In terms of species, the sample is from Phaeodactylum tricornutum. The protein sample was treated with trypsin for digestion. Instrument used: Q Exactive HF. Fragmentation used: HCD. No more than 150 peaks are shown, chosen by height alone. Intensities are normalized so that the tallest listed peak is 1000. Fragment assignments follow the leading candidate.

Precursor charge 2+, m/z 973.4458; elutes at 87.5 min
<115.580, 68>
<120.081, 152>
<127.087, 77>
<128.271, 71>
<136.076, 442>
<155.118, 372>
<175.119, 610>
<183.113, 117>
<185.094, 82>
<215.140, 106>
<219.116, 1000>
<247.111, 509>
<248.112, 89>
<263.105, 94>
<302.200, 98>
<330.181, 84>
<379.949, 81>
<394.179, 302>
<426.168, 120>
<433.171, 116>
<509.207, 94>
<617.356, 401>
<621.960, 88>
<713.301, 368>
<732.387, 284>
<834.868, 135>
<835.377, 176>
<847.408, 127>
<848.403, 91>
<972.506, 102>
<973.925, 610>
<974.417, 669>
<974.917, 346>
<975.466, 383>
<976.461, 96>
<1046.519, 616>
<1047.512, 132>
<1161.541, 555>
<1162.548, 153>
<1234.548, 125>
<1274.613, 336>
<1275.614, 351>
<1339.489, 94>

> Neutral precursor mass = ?
It comes to 1944.877 Da, via (m/z − 1.00728) × 2.

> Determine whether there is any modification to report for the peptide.
Yes. Mods: oxidation on M1.

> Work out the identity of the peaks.
ion	m/z
y1	175.119
y5	617.356
y6	732.387
y7	847.408
y9	975.466
y10	1046.519
y11	1161.541
y12	1274.613
b2	247.111
b3	394.179
b4	509.207
b2-CH4SO	183.113
b3-CH4SO	330.181
a2	219.116
int(FDY)	426.168
immonium F	120.081
immonium Y	136.076
b2 13C	248.112
y9 13C	976.461
y11 13C	1162.548
y12 13C	1275.614

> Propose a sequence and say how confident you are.
M[Oxidation]VFDYLDAGADDEISLR 0.99

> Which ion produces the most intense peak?
The signal at m/z 219.116 is annotated a2: the first 2 residues (MV), charge 1+, minus CO.